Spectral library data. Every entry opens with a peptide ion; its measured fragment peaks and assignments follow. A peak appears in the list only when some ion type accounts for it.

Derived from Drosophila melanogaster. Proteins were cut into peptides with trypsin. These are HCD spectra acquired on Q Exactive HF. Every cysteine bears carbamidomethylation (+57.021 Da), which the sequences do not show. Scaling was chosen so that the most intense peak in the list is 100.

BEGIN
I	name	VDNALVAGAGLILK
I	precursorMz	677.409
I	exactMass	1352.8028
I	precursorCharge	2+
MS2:
(742.482 100%) (y(8))
(841.552 100%) (y(9))
(671.445 49%) (y(7))
(329.146 45%) (b(3))
(954.635 43%) (y(10))
(400.182 42%) (b(4))
(301.113 42%) (int DNA)
(299.173 28%) (int NAL)
(513.267 26%) (b(5))
(414.198 26%) (int DNAL)
(373.280 24%) (y(3))
(215.102 19%) (b(2))
(147.113 18%) (y(1))
(129.102 18%) (y(1)-H2O)
(372.187 17%) (a(4))
(543.388 17%) (y(5))
(230.078 16%) (int DN)
(260.197 15%) (y(2))
(496.240 14%) (b(5)-NH3)
(186.087 13%) (int NA)
(158.093 13%) (int NA-CO)
(187.107 7%) (a(2))
(130.086 7%) (y(1)-NH3)
(485.272 6%) (a(5))
(284.197 5%) (int ALV)
(486.367 5%) (y(4))
(355.234 4%) (int ALVA)
(1025.677 4%) (y(11))
(382.169 4%) (b(4)-H2O)
END
ID confidence: 99%